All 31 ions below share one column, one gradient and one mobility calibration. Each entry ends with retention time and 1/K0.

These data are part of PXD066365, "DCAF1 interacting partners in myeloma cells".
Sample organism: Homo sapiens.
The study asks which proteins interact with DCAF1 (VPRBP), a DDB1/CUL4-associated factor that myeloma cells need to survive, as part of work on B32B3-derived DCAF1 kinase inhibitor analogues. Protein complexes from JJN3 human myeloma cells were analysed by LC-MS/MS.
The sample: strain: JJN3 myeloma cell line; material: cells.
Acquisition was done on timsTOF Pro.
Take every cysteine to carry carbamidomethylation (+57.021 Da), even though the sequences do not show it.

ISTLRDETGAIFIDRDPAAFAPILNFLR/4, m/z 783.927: 112.2 min, 1/K0 1.043
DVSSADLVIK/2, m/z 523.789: 62.7 min, 1/K0 0.837
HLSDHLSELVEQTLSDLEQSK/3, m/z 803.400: 108.6 min, 1/K0 0.950
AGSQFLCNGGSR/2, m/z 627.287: 43.5 min, 1/K0 0.914
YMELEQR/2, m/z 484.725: 42.5 min, 1/K0 0.837
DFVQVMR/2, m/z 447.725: 62.3 min, 1/K0 0.782
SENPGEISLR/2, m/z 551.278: 48.3 min, 1/K0 0.860
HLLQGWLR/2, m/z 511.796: 65.8 min, 1/K0 0.851
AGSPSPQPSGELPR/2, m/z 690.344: 44.5 min, 1/K0 0.920
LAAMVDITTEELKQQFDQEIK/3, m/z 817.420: 101.0 min, 1/K0 1.045
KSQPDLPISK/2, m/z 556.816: 38.4 min, 1/K0 0.848
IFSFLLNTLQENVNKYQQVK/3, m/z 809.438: 104.5 min, 1/K0 1.018
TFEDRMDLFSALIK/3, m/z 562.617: 101.0 min, 1/K0 0.828
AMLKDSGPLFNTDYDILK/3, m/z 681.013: 94.1 min, 1/K0 0.870
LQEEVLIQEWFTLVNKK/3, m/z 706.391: 109.4 min, 1/K0 0.933
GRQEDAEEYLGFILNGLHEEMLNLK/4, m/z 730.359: 114.7 min, 1/K0 0.929
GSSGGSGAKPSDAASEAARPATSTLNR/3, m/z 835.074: 43.8 min, 1/K0 1.008
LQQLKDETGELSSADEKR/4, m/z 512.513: 47.6 min, 1/K0 0.830
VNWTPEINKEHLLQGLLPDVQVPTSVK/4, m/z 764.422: 101.6 min, 1/K0 0.978
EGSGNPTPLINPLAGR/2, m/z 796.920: 78.5 min, 1/K0 1.005
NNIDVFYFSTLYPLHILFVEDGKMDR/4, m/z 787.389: 114.3 min, 1/K0 1.003
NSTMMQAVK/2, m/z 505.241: 37.6 min, 1/K0 0.810
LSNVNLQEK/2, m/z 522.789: 39.3 min, 1/K0 0.847
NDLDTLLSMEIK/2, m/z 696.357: 100.0 min, 1/K0 0.980
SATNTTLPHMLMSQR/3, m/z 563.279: 62.9 min, 1/K0 0.805
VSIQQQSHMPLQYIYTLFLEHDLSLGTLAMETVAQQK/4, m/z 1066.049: 118.7 min, 1/K0 1.228
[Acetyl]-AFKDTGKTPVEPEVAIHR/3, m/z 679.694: 61.1 min, 1/K0 0.944
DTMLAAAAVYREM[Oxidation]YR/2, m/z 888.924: 74.9 min, 1/K0 1.179
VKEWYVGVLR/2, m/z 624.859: 69.6 min, 1/K0 0.928
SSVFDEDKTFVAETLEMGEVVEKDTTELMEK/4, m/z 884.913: 118.7 min, 1/K0 1.064
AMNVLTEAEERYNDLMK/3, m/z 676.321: 96.9 min, 1/K0 0.903